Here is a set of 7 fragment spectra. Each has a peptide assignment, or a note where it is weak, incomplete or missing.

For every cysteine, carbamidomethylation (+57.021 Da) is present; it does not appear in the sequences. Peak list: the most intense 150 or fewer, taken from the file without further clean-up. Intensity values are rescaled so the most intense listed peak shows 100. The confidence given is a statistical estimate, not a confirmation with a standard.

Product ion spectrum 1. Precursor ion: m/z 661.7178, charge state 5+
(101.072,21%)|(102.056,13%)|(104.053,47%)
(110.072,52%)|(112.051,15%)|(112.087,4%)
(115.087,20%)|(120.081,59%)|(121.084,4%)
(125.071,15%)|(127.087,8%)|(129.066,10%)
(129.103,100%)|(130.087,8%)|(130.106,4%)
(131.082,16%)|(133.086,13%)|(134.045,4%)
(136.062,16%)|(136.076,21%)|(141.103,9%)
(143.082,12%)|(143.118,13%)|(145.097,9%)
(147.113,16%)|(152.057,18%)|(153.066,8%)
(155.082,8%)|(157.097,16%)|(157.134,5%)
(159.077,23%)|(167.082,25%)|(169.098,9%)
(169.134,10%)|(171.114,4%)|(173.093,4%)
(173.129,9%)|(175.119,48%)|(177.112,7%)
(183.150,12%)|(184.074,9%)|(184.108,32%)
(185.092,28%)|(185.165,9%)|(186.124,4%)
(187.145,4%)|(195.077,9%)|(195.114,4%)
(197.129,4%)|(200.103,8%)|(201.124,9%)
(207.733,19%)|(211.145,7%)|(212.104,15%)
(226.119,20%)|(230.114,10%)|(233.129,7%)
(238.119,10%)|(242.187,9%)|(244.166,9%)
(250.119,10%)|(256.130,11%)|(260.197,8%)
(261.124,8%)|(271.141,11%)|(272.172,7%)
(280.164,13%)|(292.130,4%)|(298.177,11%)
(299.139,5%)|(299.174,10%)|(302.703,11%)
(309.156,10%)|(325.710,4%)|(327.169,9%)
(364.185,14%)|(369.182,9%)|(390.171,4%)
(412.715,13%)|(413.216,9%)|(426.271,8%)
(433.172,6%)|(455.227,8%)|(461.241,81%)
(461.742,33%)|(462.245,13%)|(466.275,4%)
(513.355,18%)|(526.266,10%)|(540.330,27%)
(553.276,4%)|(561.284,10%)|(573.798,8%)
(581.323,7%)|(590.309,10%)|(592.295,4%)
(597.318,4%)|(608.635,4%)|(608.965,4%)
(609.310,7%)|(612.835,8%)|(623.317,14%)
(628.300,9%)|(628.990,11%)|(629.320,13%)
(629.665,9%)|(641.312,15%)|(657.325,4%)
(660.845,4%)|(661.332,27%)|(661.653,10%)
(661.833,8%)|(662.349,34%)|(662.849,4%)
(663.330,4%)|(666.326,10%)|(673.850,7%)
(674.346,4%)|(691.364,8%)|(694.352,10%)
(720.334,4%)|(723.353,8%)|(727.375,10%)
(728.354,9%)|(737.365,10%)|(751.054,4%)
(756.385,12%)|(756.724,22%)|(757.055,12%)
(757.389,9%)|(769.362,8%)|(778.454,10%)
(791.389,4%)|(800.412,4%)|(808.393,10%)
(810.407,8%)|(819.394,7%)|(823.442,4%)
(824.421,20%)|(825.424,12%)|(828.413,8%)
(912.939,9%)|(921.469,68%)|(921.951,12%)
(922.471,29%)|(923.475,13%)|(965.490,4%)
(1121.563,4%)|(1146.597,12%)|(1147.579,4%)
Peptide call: no reliable match

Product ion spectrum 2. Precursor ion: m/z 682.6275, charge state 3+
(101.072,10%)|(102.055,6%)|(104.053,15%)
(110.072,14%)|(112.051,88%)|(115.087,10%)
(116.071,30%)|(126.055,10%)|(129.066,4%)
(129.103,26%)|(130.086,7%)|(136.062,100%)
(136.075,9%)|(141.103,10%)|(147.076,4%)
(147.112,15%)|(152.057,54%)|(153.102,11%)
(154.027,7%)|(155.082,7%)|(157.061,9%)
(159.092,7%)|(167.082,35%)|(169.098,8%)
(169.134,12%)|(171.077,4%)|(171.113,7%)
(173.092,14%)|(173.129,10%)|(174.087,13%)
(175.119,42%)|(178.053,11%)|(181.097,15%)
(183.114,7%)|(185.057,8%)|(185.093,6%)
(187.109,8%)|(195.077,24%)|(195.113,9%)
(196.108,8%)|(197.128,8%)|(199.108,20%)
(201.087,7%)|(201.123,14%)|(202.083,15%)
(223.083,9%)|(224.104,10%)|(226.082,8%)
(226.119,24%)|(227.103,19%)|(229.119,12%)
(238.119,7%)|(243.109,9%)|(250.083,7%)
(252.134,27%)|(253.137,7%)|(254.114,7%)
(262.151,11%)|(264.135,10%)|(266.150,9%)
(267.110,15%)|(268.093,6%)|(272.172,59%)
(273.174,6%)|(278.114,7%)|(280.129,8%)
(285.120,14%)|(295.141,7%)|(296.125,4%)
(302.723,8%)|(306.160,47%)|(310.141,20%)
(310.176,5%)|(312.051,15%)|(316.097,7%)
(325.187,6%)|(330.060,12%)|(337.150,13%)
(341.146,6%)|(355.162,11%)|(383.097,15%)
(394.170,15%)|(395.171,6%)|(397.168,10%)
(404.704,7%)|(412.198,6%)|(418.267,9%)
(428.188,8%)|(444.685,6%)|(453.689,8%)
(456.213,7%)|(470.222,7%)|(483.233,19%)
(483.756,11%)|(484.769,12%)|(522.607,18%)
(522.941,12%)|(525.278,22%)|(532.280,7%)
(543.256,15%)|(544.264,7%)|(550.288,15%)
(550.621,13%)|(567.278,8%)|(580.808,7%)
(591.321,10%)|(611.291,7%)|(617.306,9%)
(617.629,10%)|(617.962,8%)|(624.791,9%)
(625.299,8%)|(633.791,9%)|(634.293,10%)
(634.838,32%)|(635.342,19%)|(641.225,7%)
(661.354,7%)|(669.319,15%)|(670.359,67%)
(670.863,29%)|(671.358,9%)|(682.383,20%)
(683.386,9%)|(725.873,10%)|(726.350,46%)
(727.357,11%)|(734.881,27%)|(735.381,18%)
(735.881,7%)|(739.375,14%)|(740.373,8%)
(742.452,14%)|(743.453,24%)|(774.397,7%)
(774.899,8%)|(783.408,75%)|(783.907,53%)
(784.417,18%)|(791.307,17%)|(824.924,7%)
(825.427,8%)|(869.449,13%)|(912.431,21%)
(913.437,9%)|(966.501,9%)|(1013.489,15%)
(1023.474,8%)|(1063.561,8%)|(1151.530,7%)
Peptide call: NST[Phospho]PEASNVSSLRPPS[Phospho]SR, 0.45 / NST[Phospho]PEASNVS[Phospho]SLRPPSSR, 0.25 / NST[Phospho]PEASNVSS[Phospho]LRPPSSR, 0.10 / NST[Phospho]PEASNVSSLRPPSS[Phospho]R, 0.10
Fragment ions, assuming the first: {"175.119": "y1", "262.151": "y2", "202.083": "b2", "383.097": "b3", "525.278": "y5-H3PO4", "484.769": "y9-H3PO4++", "591.321": "y11-H3PO4++", "634.838": "y12-H3PO4++", "670.359": "y13-H3PO4++", "734.881": "y14-H3PO4++", "783.408": "y15-H3PO4++", "185.057": "b2-NH3", "285.120": "b3-H3PO4", "174.087": "a2", "102.055": "imm E", "635.342": "y12-H3PO4++ M+1", "670.863": "y13-H3PO4++ M+1", "671.358": "y13-H3PO4++ M+2", "735.381": "y14-H3PO4++ M+1", "735.881": "y14-H3PO4++ M+2", "783.907": "y15-H3PO4++ M+1", "784.417": "y15-H3PO4++ M+2"}

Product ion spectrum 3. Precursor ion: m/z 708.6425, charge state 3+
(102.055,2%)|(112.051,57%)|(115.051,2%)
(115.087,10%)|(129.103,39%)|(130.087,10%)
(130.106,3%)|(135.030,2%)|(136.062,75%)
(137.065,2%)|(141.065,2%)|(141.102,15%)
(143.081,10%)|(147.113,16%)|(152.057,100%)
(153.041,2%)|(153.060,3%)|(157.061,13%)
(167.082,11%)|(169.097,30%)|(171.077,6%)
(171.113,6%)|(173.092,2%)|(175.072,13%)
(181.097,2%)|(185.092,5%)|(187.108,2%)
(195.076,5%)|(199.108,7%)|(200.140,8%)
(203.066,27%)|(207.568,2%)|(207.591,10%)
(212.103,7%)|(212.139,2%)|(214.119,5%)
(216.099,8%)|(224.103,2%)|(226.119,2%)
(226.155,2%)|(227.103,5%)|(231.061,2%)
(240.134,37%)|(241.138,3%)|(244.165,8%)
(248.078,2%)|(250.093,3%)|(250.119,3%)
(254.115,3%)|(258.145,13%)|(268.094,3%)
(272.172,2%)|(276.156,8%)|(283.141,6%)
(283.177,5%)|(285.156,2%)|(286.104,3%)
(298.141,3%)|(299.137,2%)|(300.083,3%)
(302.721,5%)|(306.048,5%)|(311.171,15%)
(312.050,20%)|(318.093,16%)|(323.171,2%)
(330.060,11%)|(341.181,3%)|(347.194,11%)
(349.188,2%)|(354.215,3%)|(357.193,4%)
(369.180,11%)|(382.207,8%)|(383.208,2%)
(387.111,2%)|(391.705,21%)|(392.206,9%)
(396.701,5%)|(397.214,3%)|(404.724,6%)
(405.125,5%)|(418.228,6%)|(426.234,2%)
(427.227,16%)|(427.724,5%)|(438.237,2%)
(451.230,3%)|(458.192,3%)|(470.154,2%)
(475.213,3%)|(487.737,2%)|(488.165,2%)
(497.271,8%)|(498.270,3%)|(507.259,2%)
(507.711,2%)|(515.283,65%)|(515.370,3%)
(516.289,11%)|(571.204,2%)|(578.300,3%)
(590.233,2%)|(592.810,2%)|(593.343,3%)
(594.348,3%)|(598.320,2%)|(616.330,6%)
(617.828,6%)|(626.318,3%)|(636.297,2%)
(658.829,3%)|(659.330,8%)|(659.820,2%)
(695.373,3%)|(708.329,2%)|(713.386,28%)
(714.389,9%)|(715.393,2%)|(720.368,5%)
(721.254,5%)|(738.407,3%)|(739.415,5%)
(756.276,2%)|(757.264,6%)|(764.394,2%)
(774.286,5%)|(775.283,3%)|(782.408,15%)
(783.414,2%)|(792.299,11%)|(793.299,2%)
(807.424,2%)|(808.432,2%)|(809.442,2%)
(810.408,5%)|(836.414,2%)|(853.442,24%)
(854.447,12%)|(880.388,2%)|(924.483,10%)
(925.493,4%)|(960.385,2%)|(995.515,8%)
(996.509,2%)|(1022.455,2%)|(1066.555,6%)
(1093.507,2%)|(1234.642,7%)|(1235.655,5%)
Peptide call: SDDSTTNAPAAAAAS[Phospho]PTPAAEK, 0.99
Fragment ions: {"147.113": "y1", "276.156": "y2", "347.194": "y3", "418.228": "y4", "515.283": "y5", "258.145": "y5++", "616.330": "y6", "713.386": "y7", "357.193": "y7++", "880.388": "y8", "1022.455": "y10", "1093.507": "y11", "203.066": "b2", "318.093": "b3", "405.125": "b4", "792.299": "b8", "960.385": "b10", "129.103": "y1-H2O", "130.087": "y1-NH3", "497.271": "y5-H2O", "598.320": "y6-H2O", "695.373": "y7-H2O", "782.408": "y8-H3PO4", "391.705": "y8-H3PO4++", "853.442": "y9-H3PO4", "427.227": "y9-H3PO4++", "924.483": "y10-H3PO4", "995.515": "y11-H3PO4", "1066.555": "y12-H3PO4", "1234.642": "y14-H3PO4", "617.828": "y14-H3PO4++", "300.083": "b3-H2O", "387.111": "b4-H2O", "488.165": "b5-H2O", "774.286": "b8-H2O", "175.072": "a2", "214.119": "internal-AAA", "240.134": "internal-APA", "283.141": "internal-NAP", "285.156": "internal-AAAA", "311.171": "internal-APAA", "341.181": "internal-TPAA", "369.180": "internal-PAAE", "382.207": "internal-PAAAA", "438.237": "internal-PTPAA", "102.055": "imm E", "130.106": "y1-H2O M+1", "241.138": "internal-APA M+1", "383.208": "internal-PAAAA M+1", "392.206": "y8-H3PO4++ M+1", "427.724": "y9-H3PO4++ M+1", "498.270": "y5-H2O M+1", "516.289": "y5 M+1", "714.389": "y7 M+1", "715.393": "y7 M+2", "775.283": "b8-H2O M+1", "783.414": "y8-H3PO4 M+1", "793.299": "b8 M+1", "854.447": "y9-H3PO4 M+1", "925.493": "y10-H3PO4 M+1", "996.509": "y11-H3PO4 M+1", "1235.655": "y14-H3PO4 M+1"}

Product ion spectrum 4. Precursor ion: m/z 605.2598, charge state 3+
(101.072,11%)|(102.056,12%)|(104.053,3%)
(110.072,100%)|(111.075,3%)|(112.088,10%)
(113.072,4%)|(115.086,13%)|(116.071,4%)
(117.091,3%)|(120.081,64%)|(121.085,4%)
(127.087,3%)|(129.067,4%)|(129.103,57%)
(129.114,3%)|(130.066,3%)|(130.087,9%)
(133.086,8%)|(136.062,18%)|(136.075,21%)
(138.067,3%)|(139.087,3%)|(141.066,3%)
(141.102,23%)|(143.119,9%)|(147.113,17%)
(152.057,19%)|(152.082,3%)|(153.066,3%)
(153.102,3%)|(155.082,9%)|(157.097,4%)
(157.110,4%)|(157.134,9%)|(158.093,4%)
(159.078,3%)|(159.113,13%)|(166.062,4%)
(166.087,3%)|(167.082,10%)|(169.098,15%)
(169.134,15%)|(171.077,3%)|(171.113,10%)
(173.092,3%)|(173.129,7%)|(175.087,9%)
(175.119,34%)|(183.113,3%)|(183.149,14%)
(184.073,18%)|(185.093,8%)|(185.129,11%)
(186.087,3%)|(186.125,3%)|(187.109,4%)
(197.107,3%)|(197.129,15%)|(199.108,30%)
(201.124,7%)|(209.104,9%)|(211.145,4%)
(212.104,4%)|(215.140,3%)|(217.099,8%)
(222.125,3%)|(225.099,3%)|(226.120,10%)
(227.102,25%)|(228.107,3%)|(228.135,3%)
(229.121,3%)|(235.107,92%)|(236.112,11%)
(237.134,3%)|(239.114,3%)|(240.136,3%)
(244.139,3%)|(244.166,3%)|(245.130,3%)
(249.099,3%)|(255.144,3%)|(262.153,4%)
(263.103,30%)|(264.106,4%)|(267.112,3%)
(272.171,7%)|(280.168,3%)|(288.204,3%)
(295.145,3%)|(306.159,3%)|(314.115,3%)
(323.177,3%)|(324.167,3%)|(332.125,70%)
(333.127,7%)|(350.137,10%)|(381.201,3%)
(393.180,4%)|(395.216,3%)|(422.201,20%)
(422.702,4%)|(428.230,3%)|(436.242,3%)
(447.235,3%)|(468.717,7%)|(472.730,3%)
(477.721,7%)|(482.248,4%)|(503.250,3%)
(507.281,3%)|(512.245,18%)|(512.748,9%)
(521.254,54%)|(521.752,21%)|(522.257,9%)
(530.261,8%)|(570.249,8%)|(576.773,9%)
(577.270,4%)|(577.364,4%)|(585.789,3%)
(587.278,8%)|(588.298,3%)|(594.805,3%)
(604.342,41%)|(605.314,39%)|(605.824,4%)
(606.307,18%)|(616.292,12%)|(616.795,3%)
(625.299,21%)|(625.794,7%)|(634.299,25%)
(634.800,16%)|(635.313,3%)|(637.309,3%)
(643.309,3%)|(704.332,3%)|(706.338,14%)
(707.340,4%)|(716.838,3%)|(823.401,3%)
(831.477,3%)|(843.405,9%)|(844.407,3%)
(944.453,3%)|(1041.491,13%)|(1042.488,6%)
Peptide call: DFSVPEPTHS[Phospho]HTHSR, 0.70 / DFSVPEPTHSHT[Phospho]HSR, 0.25
Fragment ions, assuming the first: {"175.119": "y1", "262.153": "y2", "637.309": "y5", "570.249": "y9++", "263.103": "b2", "350.137": "b3", "157.110": "y1-H2O", "158.093": "y1-NH3", "244.139": "y2-H2O", "245.130": "y2-NH3", "381.201": "y3-H2O", "482.248": "y4-H2O", "706.338": "y6-H3PO4", "843.405": "y7-H3PO4", "422.201": "y7-H3PO4++", "944.453": "y8-H3PO4", "472.730": "y8-H3PO4++", "1041.491": "y9-H3PO4", "521.254": "y9-H3PO4++", "585.789": "y10-H3PO4++", "634.299": "y11-H3PO4++", "332.125": "b3-H2O", "235.107": "a2", "159.113": "internal-SV-CO", "169.098": "internal-SV-H2O", "169.134": "internal-VP-CO", "171.113": "internal-PT-CO", "187.109": "internal-SV", "197.107": "internal-HS-CO", "197.129": "internal-VP", "199.108": "internal-PT", "225.099": "internal-HS", "227.102": "internal-PE", "239.114": "internal-TH", "102.056": "imm E", "110.072": "imm H", "112.088": "imm R-NH3", "120.081": "imm F", "129.114": "imm R", "111.075": "imm H M+1", "121.085": "imm F M+1", "228.107": "internal-PE M+1", "236.112": "a2 M+1", "264.106": "b2 M+1", "333.127": "b3-H2O M+1", "422.702": "y7-H3PO4++ M+1", "521.752": "y9-H3PO4++ M+1", "522.257": "y9-H3PO4++ M+2", "634.800": "y11-H3PO4++ M+1", "635.313": "y11-H3PO4++ M+2", "707.340": "y6-H3PO4 M+1", "844.407": "y7-H3PO4 M+1", "1042.488": "y9-H3PO4 M+1"}

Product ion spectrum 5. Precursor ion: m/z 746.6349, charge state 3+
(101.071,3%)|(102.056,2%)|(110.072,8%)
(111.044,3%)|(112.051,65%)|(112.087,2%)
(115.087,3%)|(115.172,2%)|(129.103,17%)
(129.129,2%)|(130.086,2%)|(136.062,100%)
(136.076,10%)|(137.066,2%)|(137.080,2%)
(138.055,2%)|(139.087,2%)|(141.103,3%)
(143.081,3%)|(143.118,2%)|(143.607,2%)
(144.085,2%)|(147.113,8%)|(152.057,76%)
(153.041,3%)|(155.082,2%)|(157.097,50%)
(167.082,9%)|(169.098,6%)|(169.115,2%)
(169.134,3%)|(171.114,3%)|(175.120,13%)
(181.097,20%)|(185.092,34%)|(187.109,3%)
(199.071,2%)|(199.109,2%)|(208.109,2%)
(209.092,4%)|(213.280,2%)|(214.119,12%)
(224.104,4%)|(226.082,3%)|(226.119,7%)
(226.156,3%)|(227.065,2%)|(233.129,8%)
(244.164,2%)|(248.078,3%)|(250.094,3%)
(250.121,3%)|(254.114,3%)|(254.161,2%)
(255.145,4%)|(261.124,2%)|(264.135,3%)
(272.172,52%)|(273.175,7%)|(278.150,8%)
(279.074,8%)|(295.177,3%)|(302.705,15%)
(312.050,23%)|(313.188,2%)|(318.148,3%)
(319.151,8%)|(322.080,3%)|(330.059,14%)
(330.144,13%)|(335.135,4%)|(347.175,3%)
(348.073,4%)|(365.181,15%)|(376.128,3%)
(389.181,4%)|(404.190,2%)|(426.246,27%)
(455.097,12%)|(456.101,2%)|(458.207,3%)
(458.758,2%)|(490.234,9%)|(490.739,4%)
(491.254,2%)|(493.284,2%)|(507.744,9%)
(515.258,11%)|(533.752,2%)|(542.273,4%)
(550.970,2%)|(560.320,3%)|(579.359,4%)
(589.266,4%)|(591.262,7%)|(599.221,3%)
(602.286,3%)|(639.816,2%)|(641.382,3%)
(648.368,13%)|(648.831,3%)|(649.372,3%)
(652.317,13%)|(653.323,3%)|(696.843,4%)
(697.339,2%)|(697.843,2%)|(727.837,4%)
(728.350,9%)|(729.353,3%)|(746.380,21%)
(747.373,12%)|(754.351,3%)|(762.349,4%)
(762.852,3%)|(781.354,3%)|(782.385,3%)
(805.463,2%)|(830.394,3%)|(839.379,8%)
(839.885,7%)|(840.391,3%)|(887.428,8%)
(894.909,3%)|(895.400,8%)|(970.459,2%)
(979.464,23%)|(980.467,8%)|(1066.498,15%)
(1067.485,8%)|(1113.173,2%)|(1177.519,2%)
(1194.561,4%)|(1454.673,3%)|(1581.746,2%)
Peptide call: SPPT[Phospho]PGS[Phospho]PYQSPTEHNEPR, 0.55 / S[Phospho]PPTPGS[Phospho]PYQSPTEHNEPR, 0.40
Fragment ions, assuming the first: {"175.120": "y1", "272.172": "y2", "515.258": "y4", "652.317": "y5", "781.354": "y6", "979.464": "y8", "490.234": "y8++", "1066.498": "y9", "533.752": "y9++", "1194.561": "y10", "1454.673": "y12", "727.837": "y12++", "185.092": "b2", "254.161": "y2-H2O", "255.145": "y2-NH3", "318.148": "y5-NH3++", "1177.519": "y10-NH3", "589.266": "y10-NH3++", "762.349": "y13-H3PO4++", "839.379": "y15-H3PO4++", "167.082": "b2-H2O", "264.135": "b3-H2O", "365.181": "b4-H3PO4", "599.221": "b6-H2O", "157.097": "a2", "322.080": "internal-PGS[Phospho]", "376.128": "internal-PPT[Phospho]", "389.181": "internal-PYQ", "101.071": "imm Q", "102.056": "imm E", "110.072": "imm H", "112.087": "imm R-NH3", "136.076": "imm Y", "137.080": "imm Y M+1", "273.175": "y2 M+1", "490.739": "y8++ M+1", "653.323": "y5 M+1", "762.852": "y13-H3PO4++ M+1", "839.885": "y15-H3PO4++ M+1", "840.391": "y15-H3PO4++ M+2", "980.467": "y8 M+1", "1067.485": "y9 M+1"}

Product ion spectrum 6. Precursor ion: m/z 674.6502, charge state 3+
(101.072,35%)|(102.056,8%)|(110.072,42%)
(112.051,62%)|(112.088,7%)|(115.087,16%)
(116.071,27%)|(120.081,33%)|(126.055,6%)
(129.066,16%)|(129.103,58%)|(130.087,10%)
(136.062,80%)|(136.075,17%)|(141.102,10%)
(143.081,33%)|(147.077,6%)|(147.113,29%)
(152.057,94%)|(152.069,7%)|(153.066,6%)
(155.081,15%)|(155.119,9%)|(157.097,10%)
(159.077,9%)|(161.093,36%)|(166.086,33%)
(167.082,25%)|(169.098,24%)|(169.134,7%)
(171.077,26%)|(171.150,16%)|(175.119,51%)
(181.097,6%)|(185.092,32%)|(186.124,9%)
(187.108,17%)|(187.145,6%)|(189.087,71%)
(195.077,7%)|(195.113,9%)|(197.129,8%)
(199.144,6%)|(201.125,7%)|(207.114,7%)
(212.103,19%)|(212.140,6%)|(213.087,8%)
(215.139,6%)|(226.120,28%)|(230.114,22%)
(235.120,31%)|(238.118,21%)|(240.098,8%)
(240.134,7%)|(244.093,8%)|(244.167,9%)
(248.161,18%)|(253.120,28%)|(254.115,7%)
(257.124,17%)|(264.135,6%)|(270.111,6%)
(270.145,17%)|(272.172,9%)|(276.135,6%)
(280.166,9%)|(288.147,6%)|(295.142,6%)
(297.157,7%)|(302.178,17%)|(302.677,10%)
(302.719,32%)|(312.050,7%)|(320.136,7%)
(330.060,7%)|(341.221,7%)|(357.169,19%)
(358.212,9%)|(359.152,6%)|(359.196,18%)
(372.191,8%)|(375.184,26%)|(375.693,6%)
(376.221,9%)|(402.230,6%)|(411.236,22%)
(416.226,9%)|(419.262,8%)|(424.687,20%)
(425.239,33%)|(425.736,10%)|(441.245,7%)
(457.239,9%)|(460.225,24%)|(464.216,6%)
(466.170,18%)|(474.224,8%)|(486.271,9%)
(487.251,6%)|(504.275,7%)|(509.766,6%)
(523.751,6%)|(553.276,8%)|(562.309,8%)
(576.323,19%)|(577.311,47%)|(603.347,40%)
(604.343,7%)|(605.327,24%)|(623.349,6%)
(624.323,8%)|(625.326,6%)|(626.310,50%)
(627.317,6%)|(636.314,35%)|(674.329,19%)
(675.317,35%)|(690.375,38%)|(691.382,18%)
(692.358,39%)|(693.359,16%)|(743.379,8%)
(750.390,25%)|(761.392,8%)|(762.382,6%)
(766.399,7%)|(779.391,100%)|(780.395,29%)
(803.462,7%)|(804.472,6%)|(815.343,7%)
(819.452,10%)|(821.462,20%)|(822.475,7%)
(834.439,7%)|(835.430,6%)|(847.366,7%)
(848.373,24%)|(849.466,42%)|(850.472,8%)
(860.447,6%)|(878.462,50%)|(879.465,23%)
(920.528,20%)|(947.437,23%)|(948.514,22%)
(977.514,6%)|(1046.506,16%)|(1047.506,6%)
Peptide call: STVS[Phospho]RPAS[Phospho]VVVSSTQQTK, 0.75 / ST[Phospho]VSRPAS[Phospho]VVVSSTQQTK, 0.05 / S[Phospho]TVSRPAS[Phospho]VVVSSTQQTK, 0.05
Fragment ions, assuming the first: {"147.113": "y1", "248.161": "y2", "376.221": "y3", "504.275": "y4", "605.327": "y5", "692.358": "y6", "779.391": "y7", "878.462": "y8", "189.087": "b2", "129.103": "y1-H2O", "130.087": "y1-NH3", "116.071": "y2-NH3++", "358.212": "y3-H2O", "359.196": "y3-NH3", "486.271": "y4-H2O", "487.251": "y4-NH3", "860.447": "y8-H2O", "171.077": "b2-H2O", "270.145": "b3-H2O", "848.373": "b8-H3PO4", "424.687": "b8-H3PO4++", "947.437": "b9-H3PO4", "474.224": "b9-H3PO4++", "1046.506": "b10-H3PO4", "161.093": "a2", "375.184": "internal-VSST", "101.072": "imm Q", "112.088": "imm R-NH3", "693.359": "y6 M+1", "780.395": "y7 M+1", "879.465": "y8 M+1", "1047.506": "b10-H3PO4 M+1"}

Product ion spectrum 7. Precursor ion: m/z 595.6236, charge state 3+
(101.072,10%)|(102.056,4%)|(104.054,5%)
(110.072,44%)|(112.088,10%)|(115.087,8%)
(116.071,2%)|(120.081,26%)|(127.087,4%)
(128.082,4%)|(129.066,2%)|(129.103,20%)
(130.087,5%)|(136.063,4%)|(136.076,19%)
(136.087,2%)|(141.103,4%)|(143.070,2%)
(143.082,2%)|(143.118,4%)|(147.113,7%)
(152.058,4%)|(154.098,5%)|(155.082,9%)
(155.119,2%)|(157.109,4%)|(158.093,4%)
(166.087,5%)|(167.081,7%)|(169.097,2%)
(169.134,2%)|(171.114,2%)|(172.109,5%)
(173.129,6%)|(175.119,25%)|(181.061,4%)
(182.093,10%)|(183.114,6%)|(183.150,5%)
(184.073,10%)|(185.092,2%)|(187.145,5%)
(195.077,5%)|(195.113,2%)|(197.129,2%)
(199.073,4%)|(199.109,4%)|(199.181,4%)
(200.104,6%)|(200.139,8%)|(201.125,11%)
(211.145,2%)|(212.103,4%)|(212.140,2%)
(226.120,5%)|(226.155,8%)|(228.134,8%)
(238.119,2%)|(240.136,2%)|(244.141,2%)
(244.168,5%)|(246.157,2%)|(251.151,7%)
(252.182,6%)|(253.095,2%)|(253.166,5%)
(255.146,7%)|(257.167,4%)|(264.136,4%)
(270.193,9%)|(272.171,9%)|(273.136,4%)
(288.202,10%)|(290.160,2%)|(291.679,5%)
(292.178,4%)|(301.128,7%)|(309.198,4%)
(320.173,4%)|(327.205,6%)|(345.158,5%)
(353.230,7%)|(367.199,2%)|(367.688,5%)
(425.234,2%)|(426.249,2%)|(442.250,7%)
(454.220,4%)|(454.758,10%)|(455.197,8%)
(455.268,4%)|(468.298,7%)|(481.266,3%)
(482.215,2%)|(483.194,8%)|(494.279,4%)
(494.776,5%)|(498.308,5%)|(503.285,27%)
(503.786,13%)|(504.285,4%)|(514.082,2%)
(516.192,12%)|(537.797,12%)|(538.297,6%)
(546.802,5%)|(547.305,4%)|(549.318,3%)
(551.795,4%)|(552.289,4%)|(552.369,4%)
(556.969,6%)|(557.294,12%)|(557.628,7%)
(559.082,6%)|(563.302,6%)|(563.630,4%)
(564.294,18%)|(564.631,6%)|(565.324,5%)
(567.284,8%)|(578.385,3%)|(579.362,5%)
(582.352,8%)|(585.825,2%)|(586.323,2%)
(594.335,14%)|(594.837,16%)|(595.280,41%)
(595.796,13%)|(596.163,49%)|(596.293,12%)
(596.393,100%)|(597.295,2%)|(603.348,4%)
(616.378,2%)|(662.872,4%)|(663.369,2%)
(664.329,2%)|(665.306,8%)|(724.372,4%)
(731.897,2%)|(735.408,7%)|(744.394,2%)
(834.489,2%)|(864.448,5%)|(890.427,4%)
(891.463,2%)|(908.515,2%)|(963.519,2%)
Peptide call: QAYHLS[Phospho]PPQTPGRPR, 0.98
Fragment ions: {"175.119": "y1", "272.171": "y2", "582.352": "y5", "291.679": "y5++", "908.515": "y8", "454.758": "y8++", "503.285": "y9++", "200.104": "b2", "157.109": "y1-H2O", "158.093": "y1-NH3", "255.146": "y2-NH3", "565.324": "y5-NH3", "494.279": "y9-H2O++", "494.776": "y9-NH3++", "537.797": "y10-H3PO4++", "662.872": "y12-H3PO4++", "744.394": "y13-H3PO4++", "182.093": "b2-H2O", "345.158": "b3-H2O", "482.215": "b4-H2O", "483.194": "b4-NH3", "101.072": "a1", "172.109": "a2", "110.072": "imm H", "112.088": "imm R-NH3", "136.076": "imm Y", "292.178": "y5++ M+1", "455.268": "y8++ M+1", "503.786": "y9++ M+1", "504.285": "y9++ M+2", "538.297": "y10-H3PO4++ M+1", "663.369": "y12-H3PO4++ M+1"}

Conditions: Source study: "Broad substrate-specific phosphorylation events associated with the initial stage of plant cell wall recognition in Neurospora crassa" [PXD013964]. Sample source (organism): Neurospora crassa. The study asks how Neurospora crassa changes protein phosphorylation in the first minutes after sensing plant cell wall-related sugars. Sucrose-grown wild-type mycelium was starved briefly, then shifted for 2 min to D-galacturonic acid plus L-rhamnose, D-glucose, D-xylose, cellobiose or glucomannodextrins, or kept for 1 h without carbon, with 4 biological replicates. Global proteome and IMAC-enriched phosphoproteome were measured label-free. The instrument in this experiment was Q Exactive.